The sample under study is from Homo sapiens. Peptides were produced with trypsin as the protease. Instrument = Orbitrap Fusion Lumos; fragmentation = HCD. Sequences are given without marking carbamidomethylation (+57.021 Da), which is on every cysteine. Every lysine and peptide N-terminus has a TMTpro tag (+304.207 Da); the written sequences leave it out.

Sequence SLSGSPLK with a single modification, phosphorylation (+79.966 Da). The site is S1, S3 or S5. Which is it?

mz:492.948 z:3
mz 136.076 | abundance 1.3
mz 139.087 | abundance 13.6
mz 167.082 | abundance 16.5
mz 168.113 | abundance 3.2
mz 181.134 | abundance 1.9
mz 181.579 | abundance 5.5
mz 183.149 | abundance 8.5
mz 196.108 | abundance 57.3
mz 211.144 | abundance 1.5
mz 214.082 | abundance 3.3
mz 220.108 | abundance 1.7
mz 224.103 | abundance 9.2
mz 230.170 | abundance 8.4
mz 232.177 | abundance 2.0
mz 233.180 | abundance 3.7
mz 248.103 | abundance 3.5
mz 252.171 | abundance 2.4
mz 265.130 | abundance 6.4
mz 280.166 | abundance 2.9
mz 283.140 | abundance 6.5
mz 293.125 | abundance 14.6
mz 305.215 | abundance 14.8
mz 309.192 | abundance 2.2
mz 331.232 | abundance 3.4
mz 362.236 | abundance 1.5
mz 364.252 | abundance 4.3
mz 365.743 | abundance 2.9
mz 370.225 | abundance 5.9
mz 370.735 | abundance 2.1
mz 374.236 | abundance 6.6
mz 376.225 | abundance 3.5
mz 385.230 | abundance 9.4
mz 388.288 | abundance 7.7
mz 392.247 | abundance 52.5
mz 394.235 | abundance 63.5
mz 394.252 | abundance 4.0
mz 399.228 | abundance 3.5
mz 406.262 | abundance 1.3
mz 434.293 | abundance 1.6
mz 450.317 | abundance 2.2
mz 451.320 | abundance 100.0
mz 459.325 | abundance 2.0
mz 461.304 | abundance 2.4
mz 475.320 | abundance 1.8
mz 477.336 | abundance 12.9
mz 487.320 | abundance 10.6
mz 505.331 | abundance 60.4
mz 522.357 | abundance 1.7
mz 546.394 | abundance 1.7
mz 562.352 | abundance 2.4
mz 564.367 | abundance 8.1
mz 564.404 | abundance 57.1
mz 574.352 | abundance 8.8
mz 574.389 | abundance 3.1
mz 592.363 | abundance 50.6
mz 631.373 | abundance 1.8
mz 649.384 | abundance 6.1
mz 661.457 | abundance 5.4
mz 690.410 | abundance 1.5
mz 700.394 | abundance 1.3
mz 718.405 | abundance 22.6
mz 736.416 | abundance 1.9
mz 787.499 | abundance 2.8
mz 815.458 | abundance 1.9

S5 bears the modification, and the peptide is SLSGS[+79.9663]PLK. There is a fit between b3 at 592.363 and b4 at 649.384 and S5, and none between b3 at 592.363 and b4 at 649.384 and S3. The ions b1 at 392.247, b2 at 505.331 and b3 at 592.363 fit S5 and not S1.

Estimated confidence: 99%
Interpreted peaks: y1 = 451.320, b2 = 505.331, y2 = 564.404, b1 = 392.247, b3 = 592.363, b5-98 = 718.405, tag ion = 305.215, a2 = 477.336, b2-18 = 487.320, b3-18 = 574.352, int. PL-28 = 183.149, a3 = 564.367, b4 = 649.384, y3 = 661.457, a1 = 364.252, y5-98^2 = 394.252, y3^2 = 331.232, y4-98^2 = 365.743, y5-98 = 787.499, b6-98 = 815.458, b4-18 = 631.373, y2-18 = 546.394, y1-17 = 434.293, int. PL = 211.144